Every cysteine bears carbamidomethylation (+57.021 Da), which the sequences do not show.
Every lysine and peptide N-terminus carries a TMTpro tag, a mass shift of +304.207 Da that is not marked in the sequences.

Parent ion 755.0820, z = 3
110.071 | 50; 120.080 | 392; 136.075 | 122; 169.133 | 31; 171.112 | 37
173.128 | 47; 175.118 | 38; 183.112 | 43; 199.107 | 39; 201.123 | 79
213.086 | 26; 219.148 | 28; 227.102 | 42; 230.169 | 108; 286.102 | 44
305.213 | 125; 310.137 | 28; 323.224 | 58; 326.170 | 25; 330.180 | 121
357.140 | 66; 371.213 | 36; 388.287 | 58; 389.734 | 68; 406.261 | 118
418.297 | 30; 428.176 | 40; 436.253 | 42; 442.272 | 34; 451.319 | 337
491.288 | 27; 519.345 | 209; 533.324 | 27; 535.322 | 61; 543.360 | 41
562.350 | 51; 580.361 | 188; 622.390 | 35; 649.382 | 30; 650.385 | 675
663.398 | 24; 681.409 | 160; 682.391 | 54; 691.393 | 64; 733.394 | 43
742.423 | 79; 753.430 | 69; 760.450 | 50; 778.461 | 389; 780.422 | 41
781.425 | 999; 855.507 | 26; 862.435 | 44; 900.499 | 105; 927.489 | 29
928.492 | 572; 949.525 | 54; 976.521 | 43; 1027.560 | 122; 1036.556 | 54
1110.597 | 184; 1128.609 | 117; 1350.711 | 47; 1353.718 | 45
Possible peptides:
* TLMMFVTVSGNPTEK, 99%
Modifications: only the fixed ones
Elemental formula: C88[13C]14H169N19[15N]4O29S2
Calculated mass: 2262.2249 Da
Mass error: -0.3 ppm
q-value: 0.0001
Protein: LRP chaperone MESD (Mesd, Q9ERE7)
Protein's organism: Mus musculus
Observed mass: 2262.224 Da
Residues the ladder does not order: G10-N11
Labelled peaks:
mz,ion
120.080,imm. F
171.112,internal PT-CO
173.128,internal VT-CO
183.112,internal VT-H2O
199.107,internal PT
201.123,internal VT
305.213,tag ion
389.734,y4++
406.261,b1
451.319,y1
519.345,b2
562.350,y2-H2O
580.361,y2
622.390,a3
650.385,b3
663.398,y3-H2O
681.409,y3
733.394,y11-NH3++
753.430,a4
760.450,y4-H2O
778.461,y4
781.425,b4
900.499,a5
928.492,b5
949.525,y6
1027.560,b6
1036.556,y7
1110.597,b7-H2O
1128.609,b7
1353.718,b10-H2O

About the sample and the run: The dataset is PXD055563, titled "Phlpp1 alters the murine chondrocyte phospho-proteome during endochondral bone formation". The biological material was derived from Mus musculus. Sample conditions: material: chondrocytes; extract: total protein (unenriched); fraction: 11. Proteins were cut into peptides with trypsin. Source instrument: Orbitrap Fusion Lumos.